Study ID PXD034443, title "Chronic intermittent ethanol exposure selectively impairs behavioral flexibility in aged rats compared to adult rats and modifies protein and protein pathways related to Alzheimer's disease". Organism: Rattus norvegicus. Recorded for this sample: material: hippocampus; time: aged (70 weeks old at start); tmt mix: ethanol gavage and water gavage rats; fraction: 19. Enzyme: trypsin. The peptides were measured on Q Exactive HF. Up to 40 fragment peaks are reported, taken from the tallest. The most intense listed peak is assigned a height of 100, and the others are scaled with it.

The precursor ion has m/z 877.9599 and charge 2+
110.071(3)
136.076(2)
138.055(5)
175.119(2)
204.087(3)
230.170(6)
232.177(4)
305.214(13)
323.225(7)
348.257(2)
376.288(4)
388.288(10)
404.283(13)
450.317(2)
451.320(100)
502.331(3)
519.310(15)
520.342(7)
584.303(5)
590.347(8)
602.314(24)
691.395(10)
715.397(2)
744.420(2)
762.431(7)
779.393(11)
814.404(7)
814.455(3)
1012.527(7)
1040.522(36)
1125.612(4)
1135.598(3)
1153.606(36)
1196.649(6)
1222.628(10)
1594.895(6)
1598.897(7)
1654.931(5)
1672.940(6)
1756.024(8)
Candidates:
1. [TMTpro]-VDATADYIC[Trioxidation]K[TMTpro] (90%)
Modified residues: a TMTpro tag on the N-terminus, trioxidation on C9 and a TMTpro tag on K10 | Calculated mass: 1753.9053 Da | Intensity explained: 70% | Backbone bonds with an ion: 8 of 9 | Protein's organism: Rattus norvegicus | Residues the ladder does not order: D6-Y7
Peak assignments: immonium Y at 136.076 | whole tag at 305.214 | a1 at 376.288 | b1 at 404.283 | y1 at 451.320 | b2 at 519.310 | y2-H2O at 584.303 | b3 at 590.347 | y2 at 602.314 | b4 at 691.395 | y3 at 715.397 | b5-H2O at 744.420 | b5 at 762.431 | a7 at 1012.527 | b7 at 1040.522 | a8 at 1125.612 | b8-H2O at 1135.598 | b8 at 1153.606